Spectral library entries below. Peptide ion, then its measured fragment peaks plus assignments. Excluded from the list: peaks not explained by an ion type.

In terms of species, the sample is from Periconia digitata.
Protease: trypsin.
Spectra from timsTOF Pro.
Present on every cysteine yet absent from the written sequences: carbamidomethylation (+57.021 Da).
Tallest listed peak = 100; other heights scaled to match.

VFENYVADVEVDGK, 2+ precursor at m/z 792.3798
418.228	8	y4
547.263	11	y5
625.295	7	a5
636.255	11	b5-NH3
646.340	14	y6
653.286	46	b5
660.302	13	y12-H2O^2
735.334	13	b6-NH3
743.343	10	y7-H2O
752.352	11	b6
761.364	45	y7
814.379	7	y8-H2O
832.398	100	y8
931.469	85	y9
1094.535	39	y10
1208.582	18	y11
1320.595	8	y12-NH3
1337.597	25	y12
1484.675	33	y13
Chance of being right: 0.99

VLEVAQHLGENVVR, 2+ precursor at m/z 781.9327
673.358	3	y6
777.420	1	b7
786.443	2	y7
890.505	1	b8
923.499	3	y8
1051.559	2	y9
1122.597	3	y10
1221.668	3	y11
1350.707	3	y12
1463.798	2	y13
1562.862	100	precursor
Chance of being right: 0.99

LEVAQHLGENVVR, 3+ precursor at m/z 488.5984
337.160	3	int. AQH
342.198	2	b3
517.272	4	y9-H2O^2
595.806	3	b11^2
602.826	3	y11-NH3^2
660.339	3	b6-H2O
673.359	52	y6
678.349	7	b6
786.445	44	y7
923.498	38	y8
1034.539	11	y9-NH3
1051.555	6	y9
1122.608	34	y10
1221.660	100	y11
1332.690	28	y12-H2O
1350.698	88	y12
Chance of being right: 0.99

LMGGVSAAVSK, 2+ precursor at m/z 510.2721
217.135	4	a2
345.156	1	int. MGGV
404.247	4	y4
544.302	1	y6-H2O
562.315	12	y6
661.382	2	y7
687.342	1	b8
718.404	8	y8
757.418	3	y9-H2O
775.426	100	y9
906.467	32	y10
Chance of being right: 0.99